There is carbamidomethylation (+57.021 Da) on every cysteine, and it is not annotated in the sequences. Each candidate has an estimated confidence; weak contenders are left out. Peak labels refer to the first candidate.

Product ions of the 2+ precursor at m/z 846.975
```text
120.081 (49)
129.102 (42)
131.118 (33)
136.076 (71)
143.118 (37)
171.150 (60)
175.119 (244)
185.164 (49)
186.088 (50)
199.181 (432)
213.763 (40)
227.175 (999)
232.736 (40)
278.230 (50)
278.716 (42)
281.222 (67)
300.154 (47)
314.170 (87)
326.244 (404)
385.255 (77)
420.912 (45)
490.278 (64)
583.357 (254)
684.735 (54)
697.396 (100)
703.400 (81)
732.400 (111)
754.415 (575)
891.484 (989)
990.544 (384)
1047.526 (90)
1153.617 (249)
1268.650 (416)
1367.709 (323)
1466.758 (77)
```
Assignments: imm(Y) at 136.076; y1 at 175.119; a2 at 199.181; b2 at 227.175; VVD internal at 314.170; b3 at 326.244; y3 at 385.255; y5 at 583.357; y6 at 697.396; b6 at 703.400; y7 at 754.415; y8 at 891.484; y9 at 990.544; y10 at 1153.617; y11 at 1268.650; y12 at 1367.709; y13 at 1466.758
Matches:
* LLVVDYVHGNPTPIR (0.99)
Calculated mass: 1691.9359 Da | From protein: Plasminogen-binding protein PgbB (pgbB, O25534) | Residues: 219-233

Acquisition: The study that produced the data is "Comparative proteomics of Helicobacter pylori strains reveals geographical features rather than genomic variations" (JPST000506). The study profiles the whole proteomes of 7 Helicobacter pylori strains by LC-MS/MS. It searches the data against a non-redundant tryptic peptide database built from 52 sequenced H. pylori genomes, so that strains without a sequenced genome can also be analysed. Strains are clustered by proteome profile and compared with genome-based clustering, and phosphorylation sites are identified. Sample details: organism: Helicobacter pylori. enzyme=trypsin.